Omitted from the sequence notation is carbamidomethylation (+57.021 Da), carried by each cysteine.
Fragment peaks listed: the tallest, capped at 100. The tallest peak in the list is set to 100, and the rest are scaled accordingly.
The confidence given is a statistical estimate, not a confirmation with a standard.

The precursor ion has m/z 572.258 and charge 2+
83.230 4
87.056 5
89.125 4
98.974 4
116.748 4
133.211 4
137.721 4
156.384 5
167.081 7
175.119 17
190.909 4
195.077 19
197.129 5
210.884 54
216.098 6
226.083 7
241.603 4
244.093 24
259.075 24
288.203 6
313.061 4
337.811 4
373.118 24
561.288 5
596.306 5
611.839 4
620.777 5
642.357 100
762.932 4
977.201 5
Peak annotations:
* 175.119 = y1+ +R
* 288.203 = y2+ +I
* 642.357 = y5+ +PEQ
* 259.075 = b2+ +[Gln->pyro-Glu]-QM[Oxidation]
* 373.118 = b3+ +N
* 195.077 = b2-CH4SO+
* 216.098 = int NE-CO
* 226.083 = int NE-H2O
* 244.093 = int NE
* 87.056 = N immonium
Leading candidate: [Gln->pyro-Glu]-QM[Oxidation]NEPEQIR, high, 99%
Modified residues: cyclisation to pyroglutamate on the N-terminus and oxidation on M2; Formula: C46H74N14O18S; Monoisotopic mass: 1142.5026 Da; Backbone bonds with an ion: 5 of 8; Protein match: Sll0602 protein (sll0602, Q55726); Neutral mass: 1142.501 Da; Order not shown by the fragments: Q1-M2, P5-Q7

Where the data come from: Species of origin: Synechocystis sp. PCC 6803 substr. GT-I. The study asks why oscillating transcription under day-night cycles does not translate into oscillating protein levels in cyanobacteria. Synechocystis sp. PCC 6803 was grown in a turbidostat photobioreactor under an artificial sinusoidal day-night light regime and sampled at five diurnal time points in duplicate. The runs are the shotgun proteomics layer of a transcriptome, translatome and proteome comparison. Conditions of this sample: strain: PCC 6803 substrain GT-I; material: cells; medium: BG-11; setting: turbidostat photobioreactor, artificial day-night light regime, 7% CO2. Proteolysis was carried out with trypsin. How were the spectra acquired? On Q Exactive HF, using HCD.